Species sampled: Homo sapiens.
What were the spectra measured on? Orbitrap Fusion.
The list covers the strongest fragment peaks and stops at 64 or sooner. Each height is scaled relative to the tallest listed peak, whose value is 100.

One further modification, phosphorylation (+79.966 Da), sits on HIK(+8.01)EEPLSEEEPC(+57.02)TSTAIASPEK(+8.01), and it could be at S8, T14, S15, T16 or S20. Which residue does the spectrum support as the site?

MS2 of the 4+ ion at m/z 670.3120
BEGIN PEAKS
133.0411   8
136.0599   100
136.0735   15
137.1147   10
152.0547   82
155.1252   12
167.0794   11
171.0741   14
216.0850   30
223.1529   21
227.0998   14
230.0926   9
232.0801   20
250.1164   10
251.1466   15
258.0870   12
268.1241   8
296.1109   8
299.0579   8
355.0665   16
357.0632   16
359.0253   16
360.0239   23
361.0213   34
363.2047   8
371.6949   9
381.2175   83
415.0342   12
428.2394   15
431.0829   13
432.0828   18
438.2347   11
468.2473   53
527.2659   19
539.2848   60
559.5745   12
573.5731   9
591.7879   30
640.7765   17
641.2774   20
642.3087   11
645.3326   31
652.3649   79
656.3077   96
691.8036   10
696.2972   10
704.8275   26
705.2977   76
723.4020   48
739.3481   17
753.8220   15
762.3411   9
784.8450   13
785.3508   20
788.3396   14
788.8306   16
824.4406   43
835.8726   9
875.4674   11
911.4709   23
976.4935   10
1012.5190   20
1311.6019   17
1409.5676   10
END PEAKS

ion(s): b10(2+) at 640.7765, b11(2+) at 705.2977 and y10 at 1012.5190 | fits: S8 | does not fit: T14. The observation of b11(2+) at 705.2977, y9 at 911.4709 and y10 at 1012.5190 is consistent with S8 and inconsistent with S15. Modification at S8 explains b11(2+) at 705.2977, y8 at 824.4406 and y9 at 911.4709; modification at T16 does not. The site is S8, that is, HIK(+8.01)EEPLS(+79.97)EEEPC(+57.02)TSTAIASPEK(+8.01).

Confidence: confident, 99%
Ions assigned: 133.0411 (imm C(cam)), 137.1147 (y1-18), 155.1252 (y1), 223.1529 (a2), 227.0998 (internal EP), 230.0926 (internal PC(+57.02)-28), 251.1466 (b2), 258.0870 (internal PC(+57.02)), 363.2047 (y3-18), 371.6949 (b6(2+)), 381.2175 (y3), 428.2394 (b7(2+)), 468.2473 (y4), 527.2659 (b9-98(2+)), 539.2848 (y5), 591.7879 (b10-98(2+)), 640.7765 (b10(2+)), 641.2774 (b10(2+)+i), 645.3326 (b5), 652.3649 (y6), 656.3077 (b11-98(2+)), 696.2972 (b11-18(2+)), 704.8275 (b12-98(2+)), 705.2977 (b11(2+)), 723.4020 (y7), 753.8220 (b12(2+)), 784.8450 (b13-98(2+)), 785.3508 (b13-98(2+)+i), 824.4406 (y8), 911.4709 (y9), 1012.5190 (y10), 1311.6019 (b11-98), 1409.5676 (b11)